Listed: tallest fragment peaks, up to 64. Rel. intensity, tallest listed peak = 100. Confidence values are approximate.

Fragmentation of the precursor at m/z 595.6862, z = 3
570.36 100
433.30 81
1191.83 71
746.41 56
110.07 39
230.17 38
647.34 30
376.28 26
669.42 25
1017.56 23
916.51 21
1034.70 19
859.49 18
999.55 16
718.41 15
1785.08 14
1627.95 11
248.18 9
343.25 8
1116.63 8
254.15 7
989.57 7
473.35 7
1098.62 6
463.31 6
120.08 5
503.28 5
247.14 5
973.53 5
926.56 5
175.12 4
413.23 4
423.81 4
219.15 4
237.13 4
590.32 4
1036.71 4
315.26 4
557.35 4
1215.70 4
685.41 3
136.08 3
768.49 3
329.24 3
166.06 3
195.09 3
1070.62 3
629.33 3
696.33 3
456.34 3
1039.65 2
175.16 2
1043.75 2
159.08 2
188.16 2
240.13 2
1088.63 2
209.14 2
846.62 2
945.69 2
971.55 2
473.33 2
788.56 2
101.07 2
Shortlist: {"[+229.1629]-LC[+57.0215]SGVLGTVVHGK[+229.1629]": "near certain"}
Modified residues: a TMT 6/10/11-plex tag on the N-terminus, carbamidomethylation on C2 and a TMT 6/10/11-plex tag on K13; Elemental formula: C73[13C]8H139N19[15N]2O21S; Error: -0.9 ppm; Share of listed intensity explained: 71%; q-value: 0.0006; Measured neutral mass: 1784.037 Da
Peak labels: y1 376.28, y2 433.30, y3 570.36, y4 669.42, y5 768.49, y7 926.56, y8 1039.65, b1 343.25, b2 503.28, b3 590.32, b4 647.34, b5 746.41, b6 859.49, b7 916.51, b8 1017.56, b9 1116.63, b10 1215.70, b4-H2O 629.33, b8-H2O 999.55, b9-H2O 1098.62, a1 315.26, a5 718.41, a8 989.57, a9 1088.63, internal-GT 159.08, internal-HG 195.09, internal-VH-CO 209.14, internal-VH 237.13, Imm-H 110.07, whole tag 230.17

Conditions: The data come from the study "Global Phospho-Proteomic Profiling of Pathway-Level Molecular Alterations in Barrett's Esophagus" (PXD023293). The sample originates from Homo sapiens. Recorded for this sample: material: esophageal biopsy; multiplexed: Barrett's esophagus, paired adjacent normal and non-Barrett's control biopsies. Protease for the digest: trypsin. The mass spectrometer was Q Exactive HF-X. The software merged each recognised isotope cluster into one peak at charge 1.